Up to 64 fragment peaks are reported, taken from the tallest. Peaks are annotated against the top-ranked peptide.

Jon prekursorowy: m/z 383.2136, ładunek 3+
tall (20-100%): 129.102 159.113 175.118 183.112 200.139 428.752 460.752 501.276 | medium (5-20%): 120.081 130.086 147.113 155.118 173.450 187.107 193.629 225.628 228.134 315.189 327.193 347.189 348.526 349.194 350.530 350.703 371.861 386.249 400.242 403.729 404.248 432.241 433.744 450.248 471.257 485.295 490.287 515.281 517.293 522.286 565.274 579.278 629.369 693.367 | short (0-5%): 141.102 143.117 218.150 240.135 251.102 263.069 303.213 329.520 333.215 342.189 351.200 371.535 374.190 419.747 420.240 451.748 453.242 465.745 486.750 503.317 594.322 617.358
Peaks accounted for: y1 +R at 175.118, y2 +K at 303.213, y3 +M(ox) at 450.248, y3++ at 225.628, y4 +D at 565.274, y5 +K at 693.367, y5++ at 347.189, y6++ +I at 403.729, y7++ +G at 432.241, y8++ +G at 460.752, y9++ +L at 517.293, b2 +NL at 228.134, y3-CH4SO at 386.249, y3-CH4SO++ at 193.629, y4-CH4SO at 501.276, y5-CH4SO at 629.369, y5-CH4SO++ at 315.189, y7-CH4SO++ at 400.242, y8-CH4SO++ at 428.752, y8-H2O++ at 451.748, y9-CH4SO++ at 485.295, a2 at 200.139
Candidate: NLGGIKDM(ox)KR [0.99]
Monoisotopic mass: 1146.6179 Da | Mass error: +0.9 ppm | Backbone bonds with an ion: 9 of 9 | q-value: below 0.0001 | Protein: Small ribosomal subunit protein uS2 (rpsB, C0D9G4) | Residues: 48-57 | Taxon: [Clostridium] asparagiforme | Measured neutral mass: 1146.619 Da

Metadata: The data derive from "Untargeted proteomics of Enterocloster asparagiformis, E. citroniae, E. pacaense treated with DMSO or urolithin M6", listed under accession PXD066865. Experimental condition: material: cell lysate; treatment: vehicle (DMSO); time: 4 h. The digestion used trypsin. The mass spectrometer was Orbitrap Fusion.